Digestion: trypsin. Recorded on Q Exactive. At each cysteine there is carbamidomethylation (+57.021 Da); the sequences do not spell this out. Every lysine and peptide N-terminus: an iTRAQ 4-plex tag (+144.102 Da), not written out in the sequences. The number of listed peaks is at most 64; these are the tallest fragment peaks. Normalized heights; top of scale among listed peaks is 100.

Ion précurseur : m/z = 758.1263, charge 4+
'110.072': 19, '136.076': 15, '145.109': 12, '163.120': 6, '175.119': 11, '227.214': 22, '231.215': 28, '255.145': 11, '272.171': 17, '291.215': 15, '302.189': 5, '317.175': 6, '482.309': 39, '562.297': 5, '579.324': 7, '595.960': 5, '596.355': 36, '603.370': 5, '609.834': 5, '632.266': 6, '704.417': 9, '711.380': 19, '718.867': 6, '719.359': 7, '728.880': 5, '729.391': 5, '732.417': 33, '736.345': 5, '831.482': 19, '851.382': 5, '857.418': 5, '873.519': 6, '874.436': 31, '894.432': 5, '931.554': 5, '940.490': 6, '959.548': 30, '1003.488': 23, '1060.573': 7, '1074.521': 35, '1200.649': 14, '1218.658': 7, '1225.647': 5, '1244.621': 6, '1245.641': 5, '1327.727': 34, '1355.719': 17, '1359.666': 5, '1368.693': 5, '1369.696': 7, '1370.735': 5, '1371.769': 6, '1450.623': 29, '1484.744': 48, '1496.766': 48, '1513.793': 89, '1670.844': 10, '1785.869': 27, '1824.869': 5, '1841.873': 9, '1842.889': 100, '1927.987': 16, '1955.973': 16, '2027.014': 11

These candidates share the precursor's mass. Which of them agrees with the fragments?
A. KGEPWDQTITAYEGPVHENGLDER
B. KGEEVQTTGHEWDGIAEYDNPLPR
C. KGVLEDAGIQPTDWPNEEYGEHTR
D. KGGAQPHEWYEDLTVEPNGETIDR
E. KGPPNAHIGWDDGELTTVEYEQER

It's B: KGEEVQTTGHEWDGIAEYDNPLPR. b and y ions matched in the spectrum: 3 for A, 26 for B, 2 for C, 1 for D and 1 for E.

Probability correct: 99%
Peaks accounted for: 110.07 = imm. H | 136.08 = imm. Y | 145.11 = tag ion | 175.12 = y1 | 255.15 = y2-NH3 | 272.17 = y2 | 302.19 = b3 2+ | 482.31 = y4 | 579.32 = y5-NH3 | 595.96 = b13 3+ | 596.36 = y5 | 603.37 = b3 | 609.83 = b9 2+ | 704.42 = a4 | 711.38 = y6 | 719.36 = b17 3+ | 732.42 = b4 | 831.48 = b5 | 857.42 = y7-NH3 | 874.44 = y7 | 959.55 = b6 | 1003.49 = y8 | 1074.52 = y9 | 1200.65 = b9-H2O | 1218.66 = b9 | 1244.62 = y11 | 1327.73 = a10 | 1355.72 = b10 | 1359.67 = y12 | 1484.74 = b11 | 1670.84 = b12 | 1785.87 = b13 | 1824.87 = b14-H2O | 1842.89 = b14 | 1927.99 = a15 | 1955.97 = b15 | 2027.01 = b16